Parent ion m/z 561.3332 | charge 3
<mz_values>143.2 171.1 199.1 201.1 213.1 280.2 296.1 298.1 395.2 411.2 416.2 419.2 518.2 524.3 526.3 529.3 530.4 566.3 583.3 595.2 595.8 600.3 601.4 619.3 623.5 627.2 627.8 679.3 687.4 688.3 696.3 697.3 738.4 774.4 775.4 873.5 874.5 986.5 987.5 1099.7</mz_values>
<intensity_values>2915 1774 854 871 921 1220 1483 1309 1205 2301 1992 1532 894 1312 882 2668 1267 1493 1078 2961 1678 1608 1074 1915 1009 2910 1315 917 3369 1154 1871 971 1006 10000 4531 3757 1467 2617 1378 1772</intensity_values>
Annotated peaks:
416.2,y3+
529.3,y4+
600.3,y5+
687.4,y6+
774.4,y7+
873.5,y8+
986.5,y9+
1099.7,y10+
171.1,b2+
696.3,b7+
143.2,a2+
583.3,b6+ or y5-NH3+
530.4,y4+ isotope
688.3,y6+ isotope
697.3,b7+ isotope
775.4,y7+ isotope
874.5,y8+ isotope
987.5,y9+ isotope
Peptide call: GLDPTVILVSSAIQIR [near certain]
Chemical formula: C75H132N20O23
Calculated monoisotopic mass: 1680.9774 Da
Mass error: +0.2 ppm
Intensity explained: 60%
From protein: DUF218 domain-containing protein (Tery_4400, Q10WI6)

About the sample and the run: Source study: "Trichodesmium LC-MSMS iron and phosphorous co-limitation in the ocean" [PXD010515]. The origin of the sample is Trichodesmium erythraeum IMS101. For digestion, trypsin was used. Instrument: Orbitrap Fusion. MS2 resolution: low (0.5 m/z tolerance).